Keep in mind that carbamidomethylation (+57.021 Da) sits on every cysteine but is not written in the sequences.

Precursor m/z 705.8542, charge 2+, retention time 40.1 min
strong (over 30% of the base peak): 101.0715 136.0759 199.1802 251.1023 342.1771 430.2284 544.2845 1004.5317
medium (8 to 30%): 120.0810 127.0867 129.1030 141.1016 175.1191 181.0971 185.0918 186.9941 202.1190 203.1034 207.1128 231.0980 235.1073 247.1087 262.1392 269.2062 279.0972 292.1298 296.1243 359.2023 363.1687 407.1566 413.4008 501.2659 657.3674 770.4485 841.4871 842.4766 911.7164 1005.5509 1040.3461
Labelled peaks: 175.1191 = y1 | 359.2023 = y3 | 544.2845 = y5 | 657.3674 = y6 | 770.4485 = y7 | 841.4871 = y8 | 279.0972 = b2 | 407.1566 = b3 | 342.1771 = y3-NH3 | 251.1023 = a2 | 185.0918 = int. PS | 207.1128 = int. YA-CO | 235.1073 = int. YA | 292.1298 = int. YQ | 363.1687 = int. QYA | 101.0715 = imm. Q | 136.0759 = imm. Y
Best candidate: DYQYALIGQPSR
Match probability: 99%
Mods: none | Monoisotopic mass: 1409.6939 Da | Precursor mass error: -0.1 ppm | Matched intensity: 61% | Bonds covered: 8 of 11 | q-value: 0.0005 | Observed mass: 1409.694 Da | Stretches of unproven order: D1-Y2, G8-Q9, P10-S11

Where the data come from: The protein sample was treated with trypsin for digestion. The technique used to fragment the peptides was HCD.